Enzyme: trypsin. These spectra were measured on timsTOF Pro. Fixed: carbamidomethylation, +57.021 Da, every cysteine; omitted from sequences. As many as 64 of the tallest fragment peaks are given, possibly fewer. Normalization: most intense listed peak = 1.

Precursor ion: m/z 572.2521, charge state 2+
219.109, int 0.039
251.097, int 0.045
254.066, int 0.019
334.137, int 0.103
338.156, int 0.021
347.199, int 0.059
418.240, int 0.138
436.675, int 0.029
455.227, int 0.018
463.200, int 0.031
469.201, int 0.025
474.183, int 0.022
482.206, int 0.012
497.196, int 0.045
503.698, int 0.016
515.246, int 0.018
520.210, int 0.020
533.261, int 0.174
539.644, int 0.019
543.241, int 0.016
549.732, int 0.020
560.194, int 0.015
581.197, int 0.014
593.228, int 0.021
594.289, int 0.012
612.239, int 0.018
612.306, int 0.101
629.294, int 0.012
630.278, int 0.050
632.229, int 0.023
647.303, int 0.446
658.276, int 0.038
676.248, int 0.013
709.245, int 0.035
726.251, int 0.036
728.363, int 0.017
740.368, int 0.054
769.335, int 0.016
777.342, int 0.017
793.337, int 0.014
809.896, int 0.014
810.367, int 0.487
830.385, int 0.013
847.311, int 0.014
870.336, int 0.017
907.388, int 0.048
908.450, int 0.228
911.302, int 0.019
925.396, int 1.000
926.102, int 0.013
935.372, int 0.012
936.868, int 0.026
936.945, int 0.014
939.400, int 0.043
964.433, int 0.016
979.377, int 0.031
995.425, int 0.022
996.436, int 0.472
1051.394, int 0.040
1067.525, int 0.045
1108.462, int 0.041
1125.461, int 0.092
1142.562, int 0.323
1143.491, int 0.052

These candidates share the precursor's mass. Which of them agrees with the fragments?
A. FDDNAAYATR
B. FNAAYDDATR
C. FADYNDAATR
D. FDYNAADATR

C, which is FADYNDAATR. The number of matched b and y ions is 2 for A, 2 for B, 11 for C and 3 for D.

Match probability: 0.99
Ion assignments:
- 219.109: b2+
- 334.137: b3+
- 347.199: y3+
- 418.240: y4+
- 463.200: y8++
- 469.201: a4+
- 497.196: b4+
- 515.246: y5-H2O+
- 533.261: y5+
- 593.228: b5-H2O+
- 629.294: y6-H2O+
- 630.278: y6-NH3+
- 647.303: y6+
- 709.245: b6-NH3+
- 793.337: y7-NH3+
- 810.367: y7+
- 907.388: y8-H2O+
- 925.396: y8+
- 996.436: y9+
- 1143.491: precursor+